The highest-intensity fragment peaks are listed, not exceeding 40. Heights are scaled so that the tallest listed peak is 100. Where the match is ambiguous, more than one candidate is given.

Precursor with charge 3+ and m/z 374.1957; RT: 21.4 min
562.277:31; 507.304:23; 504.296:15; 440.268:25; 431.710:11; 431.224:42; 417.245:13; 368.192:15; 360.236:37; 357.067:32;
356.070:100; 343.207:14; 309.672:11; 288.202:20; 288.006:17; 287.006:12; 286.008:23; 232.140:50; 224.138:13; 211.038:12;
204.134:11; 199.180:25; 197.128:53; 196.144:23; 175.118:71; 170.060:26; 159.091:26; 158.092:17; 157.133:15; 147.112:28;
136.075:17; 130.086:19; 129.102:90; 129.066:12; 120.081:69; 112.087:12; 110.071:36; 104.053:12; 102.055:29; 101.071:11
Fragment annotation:
- 101.07: a1
- 102.06: imm E
- 112.09: imm R-NH3
- 120.08: imm F
- 158.09: y1-NH3
- 175.12: y1
- 224.14: b2-H2O
- 232.14: y2
- 309.67: y5-H2O++
- 343.21: y3-NH3
- 360.24: y3
- 368.19: prec-H2O+++
- 431.71: y7-NH3++
- 507.30: y4
Possible peptides: {"QLENEFKGR": 0.99}
Mods: none
Chemical formula: C48H77N15O16
Calculated monoisotopic mass: 1119.5673 Da
Mass error: -1.8 ppm
Explained intensity: 34%
Backbone bonds with an ion: 4 of 8
Measured neutral mass: 1119.565 Da
Order not fixed by the main ion series: Q1-E5

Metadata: Proteolytic enzyme: trypsin. Analysis was carried out on Q Exactive HF.